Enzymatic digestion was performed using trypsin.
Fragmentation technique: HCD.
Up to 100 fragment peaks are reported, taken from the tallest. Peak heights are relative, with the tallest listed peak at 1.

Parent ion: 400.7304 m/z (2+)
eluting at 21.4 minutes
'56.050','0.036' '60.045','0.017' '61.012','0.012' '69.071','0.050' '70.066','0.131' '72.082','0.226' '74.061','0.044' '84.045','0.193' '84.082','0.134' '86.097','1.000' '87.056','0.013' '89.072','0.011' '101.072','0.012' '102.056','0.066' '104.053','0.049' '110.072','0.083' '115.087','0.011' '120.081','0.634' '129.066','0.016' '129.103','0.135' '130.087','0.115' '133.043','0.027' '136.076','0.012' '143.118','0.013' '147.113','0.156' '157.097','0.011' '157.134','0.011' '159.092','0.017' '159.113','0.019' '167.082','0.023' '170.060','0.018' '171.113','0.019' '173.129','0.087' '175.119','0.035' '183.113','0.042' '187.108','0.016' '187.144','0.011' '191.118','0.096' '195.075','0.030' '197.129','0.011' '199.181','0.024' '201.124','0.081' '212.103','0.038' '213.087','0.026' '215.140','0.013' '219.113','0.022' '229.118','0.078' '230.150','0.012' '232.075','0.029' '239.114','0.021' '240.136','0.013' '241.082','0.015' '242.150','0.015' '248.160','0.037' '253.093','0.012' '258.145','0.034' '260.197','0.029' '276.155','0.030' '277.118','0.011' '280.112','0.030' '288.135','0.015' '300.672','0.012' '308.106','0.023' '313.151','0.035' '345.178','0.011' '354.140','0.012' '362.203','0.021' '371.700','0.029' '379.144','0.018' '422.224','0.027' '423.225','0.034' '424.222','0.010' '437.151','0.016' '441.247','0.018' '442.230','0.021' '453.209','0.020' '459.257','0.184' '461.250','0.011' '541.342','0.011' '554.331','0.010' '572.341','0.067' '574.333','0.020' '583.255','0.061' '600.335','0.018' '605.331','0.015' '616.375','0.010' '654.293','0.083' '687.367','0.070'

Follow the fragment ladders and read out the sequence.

The precursor ion at m/z 400.7304 carries charge 2+, so its neutral mass is 799.446 Da.

Series: y; read from: C-terminus; start: water plus a proton (19.018):
y1 147.113: +128.095 = K
y2 248.160: +101.047 = T
y3 362.203: +114.043 = N
y4 459.257: +97.054 = P
y5 572.341: +113.084 = L/I
y6 687.367: +115.026 = D
Subtracting the last y ion from MH+: 113.09 = L/I

The peptide in the match is IDLPNTK, at 799.444 Da by calculation. These steps cannot tell L from I.

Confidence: high, 99%
Marked peaks: immonium P at 70.066, immonium T at 74.061, immonium K-NH3 at 84.082, immonium L/I at 86.097, immonium N at 87.056, y1-H2O+ at 129.103, y1-NH3+ at 130.087, y1+ at 147.113, a2+ at 201.124, b2+ at 229.118, y2-H2O+ at 230.150, y2+ at 248.160, PNT internal at 313.151, y3-NH3+ at 345.178, y3+ at 362.203, y4-H2O+ at 441.247, y4-NH3+ at 442.230, y4+ at 459.257, y5-H2O+ at 554.331, y5+ at 572.341, y6+ at 687.367